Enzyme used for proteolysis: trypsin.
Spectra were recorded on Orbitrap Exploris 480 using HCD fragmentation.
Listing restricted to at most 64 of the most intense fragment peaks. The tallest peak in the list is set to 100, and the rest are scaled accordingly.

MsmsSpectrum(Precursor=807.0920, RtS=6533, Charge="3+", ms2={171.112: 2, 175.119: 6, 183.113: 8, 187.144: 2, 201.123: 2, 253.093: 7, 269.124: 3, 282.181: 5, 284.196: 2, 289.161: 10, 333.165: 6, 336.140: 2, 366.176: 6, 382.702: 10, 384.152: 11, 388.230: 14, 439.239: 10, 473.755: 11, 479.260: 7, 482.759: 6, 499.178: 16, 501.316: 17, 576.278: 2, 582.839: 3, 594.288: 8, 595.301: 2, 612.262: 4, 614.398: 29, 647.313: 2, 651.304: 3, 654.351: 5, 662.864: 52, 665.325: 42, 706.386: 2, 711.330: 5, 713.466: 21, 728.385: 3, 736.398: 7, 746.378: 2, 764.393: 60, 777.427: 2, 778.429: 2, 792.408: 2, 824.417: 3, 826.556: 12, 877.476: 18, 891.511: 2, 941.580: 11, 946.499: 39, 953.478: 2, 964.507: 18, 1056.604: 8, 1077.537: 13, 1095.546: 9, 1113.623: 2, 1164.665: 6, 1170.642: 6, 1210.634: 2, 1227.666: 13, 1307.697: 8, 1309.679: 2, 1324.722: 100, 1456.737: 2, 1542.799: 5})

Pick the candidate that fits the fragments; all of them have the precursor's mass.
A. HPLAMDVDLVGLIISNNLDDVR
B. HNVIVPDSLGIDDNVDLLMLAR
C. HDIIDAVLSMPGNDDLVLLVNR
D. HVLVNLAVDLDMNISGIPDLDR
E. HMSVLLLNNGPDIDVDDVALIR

Answer C: HDIIDAVLSMPGNDDLVLLVNR. Matched ions (b and y): 1 for A, 1 for B, 28 for C, 2 for D and 1 for E.

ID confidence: 99%
Matched peaks: 171.112 int. AV, 175.119 y1, 183.113 int. LS-18, 201.123 int. LS, 253.093 b2, 269.124 int. PGN, 284.196 int. AVL, 289.161 y2, 333.165 b6^2, 366.176 b3, 382.702 b7^2, 384.152 int. PGND, 388.230 y3, 439.239 b8^2, 473.755 b9-18^2, 479.260 b4, 482.759 b9^2, 499.178 int. PGNDD, 501.316 y4, 576.278 b5-18, 594.288 b5, 612.262 int. PGNDDL, 614.398 y5, 647.313 b6-18, 654.351 y12-17^2, 662.864 y12^2, 665.325 b6, 713.466 y6, 728.385 y13^2, 736.398 a7, 746.378 b7-18, 764.393 b7, 826.556 y7, 877.476 b8, 941.580 y8, 946.499 b9-18, 964.507 b9, 1056.604 y9, 1077.537 b10-18, 1095.546 b10, 1170.642 y10, 1210.634 y11-17, 1227.666 y11, 1307.697 y12-17, 1324.722 y12, 1542.799 y14